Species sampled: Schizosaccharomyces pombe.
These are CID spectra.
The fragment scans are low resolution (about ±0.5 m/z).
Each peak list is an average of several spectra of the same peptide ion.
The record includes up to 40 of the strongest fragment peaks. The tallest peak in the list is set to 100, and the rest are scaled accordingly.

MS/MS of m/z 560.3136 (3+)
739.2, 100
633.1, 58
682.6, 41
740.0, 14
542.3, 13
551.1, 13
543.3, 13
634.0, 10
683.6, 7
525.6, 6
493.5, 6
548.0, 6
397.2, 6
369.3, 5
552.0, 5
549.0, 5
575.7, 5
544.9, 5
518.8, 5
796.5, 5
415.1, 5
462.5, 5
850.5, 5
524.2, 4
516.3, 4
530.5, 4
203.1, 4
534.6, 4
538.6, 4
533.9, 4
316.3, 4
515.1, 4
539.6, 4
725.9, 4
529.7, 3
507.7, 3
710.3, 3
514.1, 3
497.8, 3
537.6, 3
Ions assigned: 462.5 -> y8^2; 518.8 -> y9^2 +L; 633.1 -> y11^2 +DL; 682.6 -> y12^2 +V; 739.2 -> y13^2 +L; 796.5 -> y14^2 +D; 203.1 -> b2 +SD; 316.3 -> b3 +L; 542.3 -> y5-18; 397.2 -> b4-18; 551.1 -> b10-18^2
Proposed peptides: {"SDLVDLLSLYKAVDK": "very strong, 99%"}
Mods: none; Elemental formula: C76H127N17O25; Calculated mass: 1677.9189 Da; Bonds covered: 6 of 14; Source protein: Homocitrate synthase, mitochondrial (lys4, Q9Y823); Location: 172-186; Taxon: Schizosaccharomyces pombe; Stretches of unproven order: D5-L6, S8-K15